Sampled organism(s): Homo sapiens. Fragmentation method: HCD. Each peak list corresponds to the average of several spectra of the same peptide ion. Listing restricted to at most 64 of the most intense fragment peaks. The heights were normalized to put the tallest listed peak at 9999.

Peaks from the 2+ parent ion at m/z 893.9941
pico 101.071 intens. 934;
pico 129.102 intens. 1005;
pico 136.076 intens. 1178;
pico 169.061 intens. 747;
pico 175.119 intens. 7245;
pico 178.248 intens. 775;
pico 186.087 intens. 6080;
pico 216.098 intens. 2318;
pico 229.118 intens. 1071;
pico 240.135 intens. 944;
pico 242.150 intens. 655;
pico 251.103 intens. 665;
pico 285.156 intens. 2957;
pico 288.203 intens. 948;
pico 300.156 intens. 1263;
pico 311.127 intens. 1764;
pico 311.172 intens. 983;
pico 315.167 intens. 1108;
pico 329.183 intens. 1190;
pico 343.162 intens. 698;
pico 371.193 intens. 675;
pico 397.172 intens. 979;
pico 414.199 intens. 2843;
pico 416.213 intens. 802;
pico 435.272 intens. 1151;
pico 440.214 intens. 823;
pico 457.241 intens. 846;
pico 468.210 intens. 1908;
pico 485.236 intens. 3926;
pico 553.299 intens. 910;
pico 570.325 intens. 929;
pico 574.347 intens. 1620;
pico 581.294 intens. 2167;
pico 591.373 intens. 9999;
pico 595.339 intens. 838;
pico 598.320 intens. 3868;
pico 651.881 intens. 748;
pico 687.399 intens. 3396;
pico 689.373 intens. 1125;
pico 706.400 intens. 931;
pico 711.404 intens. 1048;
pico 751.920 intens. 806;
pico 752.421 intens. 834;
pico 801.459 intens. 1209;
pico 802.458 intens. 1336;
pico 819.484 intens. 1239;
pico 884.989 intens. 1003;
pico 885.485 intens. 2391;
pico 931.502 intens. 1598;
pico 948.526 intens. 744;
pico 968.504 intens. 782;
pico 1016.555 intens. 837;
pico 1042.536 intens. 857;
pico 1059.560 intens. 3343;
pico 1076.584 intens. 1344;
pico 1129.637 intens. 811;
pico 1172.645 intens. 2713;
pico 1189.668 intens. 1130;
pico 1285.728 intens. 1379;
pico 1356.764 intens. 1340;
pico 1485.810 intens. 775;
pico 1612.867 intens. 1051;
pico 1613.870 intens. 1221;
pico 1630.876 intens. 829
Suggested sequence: ANVEALIQEIDFLRR (near certain)
Mods: none | Elemental formula: C79H131N23O24 | Theoretical neutral mass: 1785.9737 Da | Intensity explained: 81% | Bond coverage: 11 of 14 | Residues the ladder does not order: A1-N2, F12-R14
Fragment ions: {"y1": 175.12, "y4": 591.37, "y5": 706.40, "y6": 819.48, "y7": 948.53, "y8": 1076.58, "y9": 1189.67, "y9^2": 595.34, "y10^2": 651.88, "y11^2": 687.40, "y12^2": 751.92, "y13^2": 801.46, "b2": 186.09, "b3": 285.16, "b4": 414.20, "b5": 485.24, "b6": 598.32, "b7": 711.40, "b9": 968.50, "b14": 1612.87, "y4-NH3": 574.35, "y5-NH3": 689.37, "y6-NH3": 802.46, "y7-NH3": 931.50, "y8-NH3": 1059.56, "y9-NH3": 1172.65, "y10-NH3": 1285.73, "y11-NH3": 1356.76, "y12-NH3": 1485.81, "b2-NH3": 169.06, "b4-NH3": 397.17, "b5-NH3": 468.21, "b6-NH3": 581.29, "a5": 457.24, "a6": 570.33, "prec-H2O^2": 884.99, "prec-NH3^2": 885.49, "int VE": 229.12, "int IQ": 242.15, "int VEA": 300.16, "int NVE": 343.16, "int IQE": 371.19, "imm(Q)": 101.07, "y12^2 iso1": 752.42, "b14 iso1": 1613.87}